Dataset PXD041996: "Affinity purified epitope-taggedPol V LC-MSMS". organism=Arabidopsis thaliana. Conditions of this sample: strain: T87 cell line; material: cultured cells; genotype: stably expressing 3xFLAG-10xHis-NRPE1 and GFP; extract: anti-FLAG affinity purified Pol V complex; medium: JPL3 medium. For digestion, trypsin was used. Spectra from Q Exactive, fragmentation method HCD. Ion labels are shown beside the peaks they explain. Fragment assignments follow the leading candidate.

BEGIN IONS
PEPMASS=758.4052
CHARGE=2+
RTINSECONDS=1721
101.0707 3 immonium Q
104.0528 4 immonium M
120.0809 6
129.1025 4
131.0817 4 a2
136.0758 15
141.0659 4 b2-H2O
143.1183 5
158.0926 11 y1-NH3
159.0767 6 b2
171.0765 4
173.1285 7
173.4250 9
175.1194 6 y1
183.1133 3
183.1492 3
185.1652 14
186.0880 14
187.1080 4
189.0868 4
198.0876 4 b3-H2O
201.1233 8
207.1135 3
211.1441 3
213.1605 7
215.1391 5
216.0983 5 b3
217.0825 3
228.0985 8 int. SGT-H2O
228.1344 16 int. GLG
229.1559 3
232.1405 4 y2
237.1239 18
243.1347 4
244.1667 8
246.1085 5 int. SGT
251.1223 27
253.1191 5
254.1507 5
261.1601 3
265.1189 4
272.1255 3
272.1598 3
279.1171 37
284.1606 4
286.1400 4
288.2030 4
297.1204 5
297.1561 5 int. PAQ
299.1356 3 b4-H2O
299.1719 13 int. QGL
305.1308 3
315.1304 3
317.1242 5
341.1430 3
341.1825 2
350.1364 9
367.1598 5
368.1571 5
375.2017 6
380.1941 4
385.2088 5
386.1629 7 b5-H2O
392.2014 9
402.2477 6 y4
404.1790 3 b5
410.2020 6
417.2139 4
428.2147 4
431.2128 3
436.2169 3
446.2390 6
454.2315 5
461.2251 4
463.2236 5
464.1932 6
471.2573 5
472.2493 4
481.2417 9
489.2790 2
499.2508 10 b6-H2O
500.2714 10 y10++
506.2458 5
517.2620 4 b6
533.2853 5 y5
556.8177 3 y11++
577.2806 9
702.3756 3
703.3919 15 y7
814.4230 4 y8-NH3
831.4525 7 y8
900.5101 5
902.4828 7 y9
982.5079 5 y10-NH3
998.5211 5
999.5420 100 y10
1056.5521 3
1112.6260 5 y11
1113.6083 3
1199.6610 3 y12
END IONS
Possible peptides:
1) ASGTSLPAQGLMGLGR: high, 99%
Error: +5.5 ppm | Matched intensity: 41% | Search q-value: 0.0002 | Neutral mass: 1514.796 Da | Residues whose order the peaks leave open: A1-S2, G10-L11, G13-L14